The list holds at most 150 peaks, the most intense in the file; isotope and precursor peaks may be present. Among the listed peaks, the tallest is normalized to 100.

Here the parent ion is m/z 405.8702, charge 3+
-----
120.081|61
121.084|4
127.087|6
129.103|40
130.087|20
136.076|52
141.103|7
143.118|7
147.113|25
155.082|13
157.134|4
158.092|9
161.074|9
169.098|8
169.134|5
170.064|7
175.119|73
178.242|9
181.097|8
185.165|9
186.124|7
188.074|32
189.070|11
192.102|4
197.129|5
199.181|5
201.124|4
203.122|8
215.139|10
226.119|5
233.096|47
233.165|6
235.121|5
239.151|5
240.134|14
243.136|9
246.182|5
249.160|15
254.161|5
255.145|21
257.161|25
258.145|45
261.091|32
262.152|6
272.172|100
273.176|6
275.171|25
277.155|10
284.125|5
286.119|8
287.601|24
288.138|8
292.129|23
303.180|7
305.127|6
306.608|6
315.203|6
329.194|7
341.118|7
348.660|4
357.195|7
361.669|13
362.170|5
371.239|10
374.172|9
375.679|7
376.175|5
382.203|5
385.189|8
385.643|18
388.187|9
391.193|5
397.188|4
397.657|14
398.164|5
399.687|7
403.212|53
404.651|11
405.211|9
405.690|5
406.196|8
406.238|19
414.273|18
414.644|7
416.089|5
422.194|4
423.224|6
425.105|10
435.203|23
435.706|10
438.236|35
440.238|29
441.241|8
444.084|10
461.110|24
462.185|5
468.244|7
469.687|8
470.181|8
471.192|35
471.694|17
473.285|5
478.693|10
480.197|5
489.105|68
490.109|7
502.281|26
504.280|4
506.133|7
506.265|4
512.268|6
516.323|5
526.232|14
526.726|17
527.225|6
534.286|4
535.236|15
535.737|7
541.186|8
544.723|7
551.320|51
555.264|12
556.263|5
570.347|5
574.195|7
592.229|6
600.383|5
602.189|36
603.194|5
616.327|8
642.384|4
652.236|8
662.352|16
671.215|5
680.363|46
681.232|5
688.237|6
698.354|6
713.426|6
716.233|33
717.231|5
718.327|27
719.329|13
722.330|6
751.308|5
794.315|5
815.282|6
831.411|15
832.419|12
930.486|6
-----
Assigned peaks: 127.087 a2; 136.076 immonium Y; 155.082 b2; 158.092 y1-NH3; 175.119 y1; 286.119 b3; 303.180 y2; 357.195 a4; 385.189 b4; 440.238 y3; 441.241 y3 M+1; 555.264 y4; 556.263 y4 M+1; 718.327 y5; 719.329 y5 M+1; 831.411 y6; 832.419 y6 M+1; 930.486 y7
Likeliest peptide: PGMVIYDHQR, 95%
Mods: none
Molecular formula: C53H82N16O15S
Monoisotopic mass: 1214.5866 Da
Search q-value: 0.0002
Precursor neutral mass: 1214.589 Da

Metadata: Sample origin: Moorella thermoacetica ATCC 39073. Sample conditions: strain: ATCC 39073. Proteolysis: trypsin. Instrument: Orbitrap Fusion Lumos; fragmentation: HCD.